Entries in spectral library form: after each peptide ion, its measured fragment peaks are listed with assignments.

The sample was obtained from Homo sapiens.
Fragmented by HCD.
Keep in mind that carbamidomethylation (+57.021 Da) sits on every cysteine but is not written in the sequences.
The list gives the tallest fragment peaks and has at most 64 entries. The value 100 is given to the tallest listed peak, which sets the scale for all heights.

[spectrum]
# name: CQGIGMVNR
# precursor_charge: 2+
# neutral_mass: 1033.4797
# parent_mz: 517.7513
	102.00 | 3
	110.07 | 4
	116.02 | 3
	133.04 | 32 = a1
	133.13 | 2
	136.08 | 17
	143.12 | 2
	144.01 | 2
	160.05 | 3
	161.04 | 4
	170.09 | 2
	172.07 | 2
	175.12 | 10 = y1
	178.07 | 59
	178.08 | 3
	181.06 | 13
	198.09 | 4
	225.80 | 2
	238.14 | 2
	248.19 | 3
	272.07 | 8 = b2-NH3
	272.14 | 3 = y2-NH3
	289.10 | 30 = b2
	289.16 | 7 = y2
	299.06 | 2
	304.29 | 2
	305.16 | 3
	329.09 | 8 = b3-NH3
	346.12 | 31 = b3
	356.20 | 3 = internal QGIG
	388.23 | 10 = y3
	414.18 | 3
	428.73 | 8
	431.21 | 7
	500.23 | 3
	508.74 | 8 = prec-H2O++
	509.24 | 11
	555.36 | 2
	576.30 | 81 = y5
	578.29 | 8
	582.82 | 2
	591.33 | 2
	665.44 | 8
	689.38 | 14 = y6
	707.59 | 2
	719.20 | 2
	730.38 | 2
	746.40 | 100 = y7
	857.43 | 9 = y8-NH3
	874.46 | 3 = y8
	894.39 | 2
Estimated probability: 99%

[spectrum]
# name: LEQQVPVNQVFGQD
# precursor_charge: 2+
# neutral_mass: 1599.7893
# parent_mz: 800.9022
	101.07 | 18 = Q immonium
	120.08 | 24 = F immonium
	169.06 | 10
	169.10 | 9
	186.09 | 37 = internal GQ
	212.10 | 15
	218.12 | 13
	226.12 | 11
	228.13 | 8 = internal QV
	240.10 | 13
	243.11 | 10 = internal NQ
	243.13 | 19 = b2
	244.09 | 14 = y2-H2O
	245.08 | 16 = y2-NH3
	257.12 | 38 = internal QQ
	262.10 | 23 = y2
	263.07 | 15
	302.10 | 14 = y3-NH3
	311.17 | 15 = internal PVN
	319.12 | 22 = y3
	328.20 | 5
	333.16 | 13 = internal FGQ
	339.17 | 13
	342.18 | 15 = internal VNQ
	356.19 | 18 = internal QQV
	368.16 | 13 = internal EQQ-H2O
	371.19 | 22 = b3
	383.19 | 12
	386.17 | 10 = internal EQQ
	388.22 | 12
	439.23 | 43 = internal PVNQ
	452.12 | 14
	466.19 | 23 = y4
	467.23 | 11
	485.24 | 15 = internal EQQV
	491.18 | 9
	499.25 | 54 = b4
	518.33 | 9
	521.27 | 8
	529.26 | 37
	538.30 | 58 = internal PVNQV
	553.30 | 8
	565.26 | 9 = y5
	570.33 | 22 = a5
	580.31 | 12 = b5-H2O
	581.29 | 12 = b5-NH3
	598.32 | 79 = b5
	670.34 | 7
	685.37 | 27 = internal PVNQVF
	691.88 | 9
	742.39 | 8
	759.41 | 5
	795.48 | 13
	807.36 | 10 = y7
	861.43 | 25
	870.45 | 20
	986.46 | 13 = y9-NH3
	1003.49 | 100 = y9
	1036.54 | 8 = b9
	1046.58 | 14
	1073.59 | 8
	1135.61 | 11 = b10
	1197.47 | 8
	1339.65 | 7
Estimated probability: 99%

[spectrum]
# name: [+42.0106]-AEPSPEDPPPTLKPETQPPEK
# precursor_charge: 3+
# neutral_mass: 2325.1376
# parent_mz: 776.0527
	102.06 | 16 = E immonium
	114.06 | 9 = b1
	129.10 | 12 = y1-H2O
	157.10 | 15 = internal PS-CO
	185.09 | 25 = internal PS
	199.11 | 3 = internal PT
	209.09 | 1 = internal EP-H2O
	213.09 | 3 = internal DP
	227.10 | 6 = internal EP
	243.10 | 6 = b2
	296.12 | 2 = internal EPS-H2O
	314.13 | 3 = internal EPS
	340.15 | 4 = b3
	342.13 | 19 = internal PED
	373.21 | 2 = y3
	411.19 | 3 = internal EPSP
	427.18 | 2 = b4
	429.16 | 4 = internal SPED
	463.24 | 2 = y8++
	470.26 | 7 = y4
	506.30 | 1 = internal PPPTL
	508.20 | 2
	520.29 | 2
	526.21 | 22 = internal PSPED
	527.28 | 3 = y9++
	627.99 | 2
	634.00 | 45
	634.39 | 2 = internal PPPTLK
	663.01 | 6 = y18+++
	682.87 | 3 = y12++
	689.35 | 1
	689.69 | 2
	695.36 | 30 = y19+++
	731.40 | 11 = y13++
	771.42 | 2 = y14-NH3++
	779.93 | 100 = y14++
	837.45 | 5 = y15++
	847.42 | 2
	901.96 | 3 = y16++
	925.46 | 13 = y8
	950.49 | 28 = y17++
	994.00 | 7 = y18++
	998.99 | 3
	1042.53 | 7 = y19++
	1090.60 | 2
	1364.74 | 2 = y12
	1558.86 | 3 = y14
	1559.85 | 5 = y14 M+1
Estimated probability: 99%

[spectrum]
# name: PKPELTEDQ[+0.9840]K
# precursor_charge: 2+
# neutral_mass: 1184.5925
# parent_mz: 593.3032
	129.10 | 77 = y1-H2O
	147.11 | 2 = y1
	199.11 | 1 = internal PE-CO
	221.08 | 1
	226.16 | 44 = b2
	227.10 | 4 = internal PE
	258.14 | 7 = y2-H2O
	274.19 | 1
	276.16 | 10 = y2
	285.01 | 3
	307.18 | 3
	355.07 | 17
	391.18 | 1 = y3
	480.73 | 3 = y8++
	520.22 | 1 = y4
	621.27 | 3 = y5
	685.30 | 9 = internal PELTED
	734.36 | 7 = y6
	736.37 | 1
	814.36 | 1
	863.39 | 1 = y7
	910.45 | 6 = b8
	942.44 | 4 = y8-H2O
	960.45 | 100 = y8
Estimated probability: 99%